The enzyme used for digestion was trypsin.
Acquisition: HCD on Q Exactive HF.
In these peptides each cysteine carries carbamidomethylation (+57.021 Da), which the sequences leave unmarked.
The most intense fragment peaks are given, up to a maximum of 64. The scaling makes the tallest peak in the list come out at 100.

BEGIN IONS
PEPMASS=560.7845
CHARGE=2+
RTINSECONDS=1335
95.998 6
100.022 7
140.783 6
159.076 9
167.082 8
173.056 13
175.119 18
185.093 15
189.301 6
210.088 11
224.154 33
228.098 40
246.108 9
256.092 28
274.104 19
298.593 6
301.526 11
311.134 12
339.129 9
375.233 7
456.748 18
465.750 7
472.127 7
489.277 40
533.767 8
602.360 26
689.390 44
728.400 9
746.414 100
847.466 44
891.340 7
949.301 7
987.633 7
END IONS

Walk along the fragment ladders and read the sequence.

Precursor: m/z 560.7845; charge: 2+; neutral mass: 1119.554 Da.

y ladder from the C-terminus, baseline water + proton = 19.018:
y1 175.119: +156.101 = R
y3 375.233: +200.114 = perhaps L/I + S, or T + V (order unknown)
y4 489.277: +114.044 = N
y5 602.360: +113.083 = L/I
y6 689.390: +87.030 = S
y7 746.414: +57.024 = G
y8 847.466: +101.052 = T
MH+ exceeds the last y ion by 273.10, corresponding to perhaps C(+57.02) + L/I, or S + W (order unknown)

b ladder (N-terminus first), start = proton (1.007):
b2 173.056: +172.049 = perhaps D + G (order unknown)
b3 274.104: +101.048 = T

So far the sequence reads [172.049 Da]TTGSLN[200.114 Da]R, with masses in place of the unread parts. Read L as L or I.

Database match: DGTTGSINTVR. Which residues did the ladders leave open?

- DG: calculated 172.048, observed 172.049
- TV: calculated 200.116, observed 200.114
Its calculated mass is 1119.552 Da, and the precursor gives 1119.554.

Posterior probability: 99%
Fragment ions: {"y1+": 175.119, "y3+": 375.233, "y4+": 489.277, "y5+": 602.360, "y6+": 689.390, "y7+": 746.414, "y8+": 847.466, "b2+": 173.056, "b3+": 274.104, "y7-H2O+": 728.400, "y9-H2O++": 465.750, "b3-H2O+": 256.092, "a3+": 246.108, "internal-GT": 159.076}